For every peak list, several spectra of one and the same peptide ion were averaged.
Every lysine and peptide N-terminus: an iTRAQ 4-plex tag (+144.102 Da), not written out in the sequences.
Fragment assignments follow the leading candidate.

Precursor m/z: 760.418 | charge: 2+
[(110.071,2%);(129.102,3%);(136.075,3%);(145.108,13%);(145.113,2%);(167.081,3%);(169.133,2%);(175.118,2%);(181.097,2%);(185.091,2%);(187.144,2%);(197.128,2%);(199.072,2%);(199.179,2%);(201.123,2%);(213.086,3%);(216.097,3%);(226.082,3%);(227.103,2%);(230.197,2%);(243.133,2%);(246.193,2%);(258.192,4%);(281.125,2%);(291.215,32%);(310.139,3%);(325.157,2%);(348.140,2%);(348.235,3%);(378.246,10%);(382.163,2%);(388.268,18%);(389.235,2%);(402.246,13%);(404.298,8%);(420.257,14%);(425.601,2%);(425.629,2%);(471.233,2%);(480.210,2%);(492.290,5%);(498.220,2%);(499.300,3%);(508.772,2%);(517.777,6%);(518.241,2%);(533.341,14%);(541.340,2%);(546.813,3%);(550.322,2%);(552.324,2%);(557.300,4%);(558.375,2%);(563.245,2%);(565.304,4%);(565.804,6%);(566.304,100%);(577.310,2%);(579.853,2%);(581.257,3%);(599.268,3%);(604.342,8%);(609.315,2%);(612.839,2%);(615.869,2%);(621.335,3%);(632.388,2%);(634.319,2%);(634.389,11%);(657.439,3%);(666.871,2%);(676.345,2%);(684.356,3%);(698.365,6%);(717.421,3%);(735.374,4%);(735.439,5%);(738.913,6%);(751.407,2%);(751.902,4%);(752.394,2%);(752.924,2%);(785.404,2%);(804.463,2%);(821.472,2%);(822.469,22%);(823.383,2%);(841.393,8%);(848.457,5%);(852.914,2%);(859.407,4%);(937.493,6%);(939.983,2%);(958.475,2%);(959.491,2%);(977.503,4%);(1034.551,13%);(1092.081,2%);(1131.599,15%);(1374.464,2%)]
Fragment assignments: 291.215: y1, 420.257: y2, 533.341: y3, 634.389: y4, 735.439: y5, 822.469: y6, 937.493: y7, 1034.551: y8, 517.777: y8++, 1131.599: y9, 566.304: y9++, 258.192: b1, 389.235: b2, 698.365: b5, 785.404: b6, 402.246: y2-H2O, 717.421: y5-H2O, 804.463: y6-H2O, 508.772: y8-H2O++, 557.300: y9-H2O++, 230.197: a1, 751.407: parent-H2O++, 751.902: parent-NH3++, 185.091: internal PD-CO, 213.086: internal PD, 243.133: internal IE, 310.139: internal PPD, 498.220: internal PPDST, 599.268: internal PPDSTT, 145.108: whole tag, 752.394: parent-NH3++ iso1
Best match: LMPPDSTTIEK 99%
Molecular formula: C61[13C]6H114N14[15N]2O21S
Bonds covered: 10 of 10

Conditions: This sample is of Plasmodium falciparum origin. Fragment ions were generated by HCD.